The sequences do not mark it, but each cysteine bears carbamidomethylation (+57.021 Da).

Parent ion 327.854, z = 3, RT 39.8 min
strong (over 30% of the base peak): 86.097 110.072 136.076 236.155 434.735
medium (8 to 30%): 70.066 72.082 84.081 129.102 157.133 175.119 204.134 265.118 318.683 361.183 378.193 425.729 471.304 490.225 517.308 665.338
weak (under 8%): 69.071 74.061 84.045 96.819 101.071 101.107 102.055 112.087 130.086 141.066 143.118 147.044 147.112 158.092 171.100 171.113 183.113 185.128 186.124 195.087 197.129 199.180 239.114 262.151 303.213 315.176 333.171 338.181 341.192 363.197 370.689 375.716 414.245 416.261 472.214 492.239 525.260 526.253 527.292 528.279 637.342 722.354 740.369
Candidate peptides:
1. ILREEHGK, probability 0.99
Mods: none; Formula: C42H72N14O13; Backbone bonds with an ion: 5 of 7; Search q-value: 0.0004; Order not fixed by the main ion series: R3-E5
Fragment ions: 147.11 y1+ | 74.06 y1++ | 204.13 y2+ | 341.19 y3+ | 171.10 y3++ | 378.19 y6++ | 434.74 y7++ | 129.10 y1-H2O+ | 130.09 y1-NH3+ | 186.12 y2-H2O+ | 425.73 y7-H2O++ | 199.18 a2+ | 528.28 internal LREE | 84.05 immonium E-H2O | 84.08 immonium K-NH3 | 86.10 immonium L/I | 101.11 immonium K | 102.06 immonium E | 110.07 immonium H | 112.09 immonium R-NH3

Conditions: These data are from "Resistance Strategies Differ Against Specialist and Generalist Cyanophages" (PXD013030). The sample: organism: Synechococcus; treatment: uninfected. The peptides come from proteins digested with trypsin. Mass spectrometer: Q Exactive. Fragmentation method: HCD.